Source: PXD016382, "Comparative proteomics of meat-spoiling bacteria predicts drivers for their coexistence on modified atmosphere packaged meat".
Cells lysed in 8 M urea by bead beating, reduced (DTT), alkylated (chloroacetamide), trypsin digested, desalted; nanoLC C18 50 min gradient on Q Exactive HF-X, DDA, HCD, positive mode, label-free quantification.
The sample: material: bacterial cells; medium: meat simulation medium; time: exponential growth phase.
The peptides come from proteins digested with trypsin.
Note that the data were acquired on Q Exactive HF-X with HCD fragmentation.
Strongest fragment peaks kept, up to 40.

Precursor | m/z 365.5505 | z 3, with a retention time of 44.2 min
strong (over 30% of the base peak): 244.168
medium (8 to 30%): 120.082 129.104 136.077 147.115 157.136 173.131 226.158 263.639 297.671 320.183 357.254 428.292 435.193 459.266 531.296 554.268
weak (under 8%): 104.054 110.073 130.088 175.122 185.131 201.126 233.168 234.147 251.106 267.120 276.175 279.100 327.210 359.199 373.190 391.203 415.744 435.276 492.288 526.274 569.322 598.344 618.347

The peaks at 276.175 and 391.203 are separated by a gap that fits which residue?
For a gap of 115.028, the match is aspartate (D), with residue mass 115.027.

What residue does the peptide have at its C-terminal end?
Lysine (K).

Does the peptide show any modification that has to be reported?
None.

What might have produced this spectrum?
FKDYIALPK
Confidence: confident, 99%
Not ruled out: n/a

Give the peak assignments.
m/z 120.082: imm F
m/z 129.104: y1-H2O
m/z 130.088: y1-NH3
m/z 136.077: imm Y
m/z 147.115: y1
m/z 157.136: internal IA-CO
m/z 185.131: internal IA
m/z 226.158: y2-H2O
m/z 244.168: y2
m/z 251.106: internal DY-CO
m/z 276.175: b2
m/z 279.100: internal DY
m/z 357.254: y3
m/z 373.190: b3-H2O
m/z 391.203: b3
m/z 428.292: y4
m/z 526.274: a4
m/z 554.268: b4

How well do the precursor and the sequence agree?
A theoretical m/z of 365.5463 puts the error at +11.4 ppm.

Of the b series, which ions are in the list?
b2, b3 and b4.

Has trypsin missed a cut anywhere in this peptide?
1 skipped, after K2.